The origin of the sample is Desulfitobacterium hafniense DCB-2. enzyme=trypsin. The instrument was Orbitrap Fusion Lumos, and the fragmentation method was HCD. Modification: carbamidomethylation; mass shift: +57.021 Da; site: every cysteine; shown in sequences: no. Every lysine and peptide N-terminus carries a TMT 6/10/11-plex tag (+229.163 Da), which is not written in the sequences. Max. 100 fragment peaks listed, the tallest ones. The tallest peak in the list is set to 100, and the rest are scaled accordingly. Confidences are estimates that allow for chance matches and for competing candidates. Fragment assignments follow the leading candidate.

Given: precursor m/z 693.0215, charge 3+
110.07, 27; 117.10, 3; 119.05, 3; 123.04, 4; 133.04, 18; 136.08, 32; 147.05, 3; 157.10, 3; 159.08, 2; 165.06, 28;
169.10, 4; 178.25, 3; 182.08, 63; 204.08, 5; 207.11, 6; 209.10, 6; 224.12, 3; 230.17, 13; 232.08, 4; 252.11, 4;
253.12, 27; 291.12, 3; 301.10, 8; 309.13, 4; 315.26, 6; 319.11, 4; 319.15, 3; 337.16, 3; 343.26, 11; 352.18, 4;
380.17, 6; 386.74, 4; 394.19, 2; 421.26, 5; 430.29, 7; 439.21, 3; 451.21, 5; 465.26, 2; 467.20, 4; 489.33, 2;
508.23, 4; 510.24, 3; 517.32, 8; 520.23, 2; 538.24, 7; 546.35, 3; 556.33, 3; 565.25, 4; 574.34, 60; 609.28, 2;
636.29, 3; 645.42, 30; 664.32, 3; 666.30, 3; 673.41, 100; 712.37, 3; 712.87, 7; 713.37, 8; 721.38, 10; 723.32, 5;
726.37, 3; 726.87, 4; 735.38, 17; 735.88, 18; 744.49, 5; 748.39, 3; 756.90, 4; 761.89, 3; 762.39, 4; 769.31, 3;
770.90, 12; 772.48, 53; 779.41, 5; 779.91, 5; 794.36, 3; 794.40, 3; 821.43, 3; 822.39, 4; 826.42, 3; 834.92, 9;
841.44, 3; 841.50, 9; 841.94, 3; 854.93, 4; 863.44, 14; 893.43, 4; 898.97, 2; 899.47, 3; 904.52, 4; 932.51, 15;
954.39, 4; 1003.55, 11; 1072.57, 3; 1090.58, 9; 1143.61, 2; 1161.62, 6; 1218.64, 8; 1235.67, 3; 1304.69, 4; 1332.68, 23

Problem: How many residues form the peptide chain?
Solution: Residues: 19.

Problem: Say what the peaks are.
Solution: 182.08 = y1 +Y; 253.12 = y2 +A; 343.26 = b1 +L; 430.29 = b2 +S; 517.32 = b3 +S; 574.34 = b4 +G; 673.41 = b5 +V; 772.48 = b6 +V; 932.51 = b7 +C; 1003.55 = b8 +A; 1090.58 = b9 +S; 1161.62 = b10 +A; 1218.64 = b11 +G; 1332.68 = b12 +N; 735.38 = b13²⁺ +H; 770.90 = b14²⁺ +A; 834.92 = b15²⁺ +Q; 863.44 = b16²⁺ +G; 556.33 = b4-H2O; 1072.57 = b9-H2O; 1143.61 = b10-H2O; 726.37 = b13-H2O²⁺; 726.87 = b13-NH3²⁺; 761.89 = b14-H2O²⁺; 762.39 = b14-NH3²⁺; 826.42 = b15-NH3²⁺; 854.93 = b16-NH3²⁺; 315.26 = a1; 489.33 = a3; 546.35 = a4; 645.42 = a5; 744.49 = a6; 904.52 = a7; 1304.69 = a12; 157.10 = int GV; 159.08 = int AS; 204.08 = int CA-CO; 209.10 = int HA; 224.12 = int NH-CO; 232.08 = int CA; 252.11 = int NH; 301.10 = int CAS-H2O; 309.13 = int GNH; 319.11 = int CAS; 337.16 = int HAQ; 380.17 = int AGNH; 394.19 = int HAQG; 451.21 = int NHAQ; 110.07 = Imm-H; 133.04 = Imm-C(cam); 136.08 = Imm-Y; 230.17 = intact tag; 735.88 = b13²⁺ iso1

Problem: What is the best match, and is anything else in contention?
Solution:
- LSSGVVCASAGNHAQGVAY (prob. 0.99)

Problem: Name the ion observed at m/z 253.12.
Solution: That's y2 at m/z 253.12, in other words the last 2 residues (AY), charge 1+.

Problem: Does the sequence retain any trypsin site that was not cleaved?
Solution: It has none.